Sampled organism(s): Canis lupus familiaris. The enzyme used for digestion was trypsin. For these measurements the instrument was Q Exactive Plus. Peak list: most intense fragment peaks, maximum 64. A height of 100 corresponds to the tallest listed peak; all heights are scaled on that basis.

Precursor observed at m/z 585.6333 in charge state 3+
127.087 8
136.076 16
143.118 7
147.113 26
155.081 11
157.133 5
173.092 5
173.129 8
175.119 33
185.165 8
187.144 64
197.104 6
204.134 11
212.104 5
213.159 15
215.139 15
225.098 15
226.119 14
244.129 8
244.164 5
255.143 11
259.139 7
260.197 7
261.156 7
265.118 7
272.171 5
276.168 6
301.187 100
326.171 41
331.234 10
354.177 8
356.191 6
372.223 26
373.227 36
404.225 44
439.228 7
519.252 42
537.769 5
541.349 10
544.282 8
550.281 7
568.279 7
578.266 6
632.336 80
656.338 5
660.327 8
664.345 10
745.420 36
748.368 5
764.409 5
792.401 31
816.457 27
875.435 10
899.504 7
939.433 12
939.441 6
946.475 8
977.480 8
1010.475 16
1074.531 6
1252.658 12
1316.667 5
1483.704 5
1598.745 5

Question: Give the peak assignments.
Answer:
y1 +R	175.119
y2 +T	276.168
y3 +Q	404.225
y4 +D	519.252
y5 +L	632.336
y6 +L	745.420
y7 +A	816.457
y11	1316.667
b2 +TL	215.139
b4 +SH	439.228
b6 +PQ	664.345
b7 +Q	792.401
b8 +M(ox)	939.433
b9 +A	1010.475
y2-NH3	259.139
y8-NH3	946.475
y9-NH3	1074.531
y9-NH3^2	537.769
y11-CH4SO	1252.658
b8-CH4SO	875.435
a2	187.144
a7	764.409
internal SH-CO	197.104
internal SH	225.098
internal PQ	226.119
internal PQQ	354.177

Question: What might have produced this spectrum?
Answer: TLSHPQQM(ox)ALLDQTR
Probability: 99%

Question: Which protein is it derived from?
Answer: Talin 1 (TLN1, A0A8C0SER8), residues 1769 to 1783.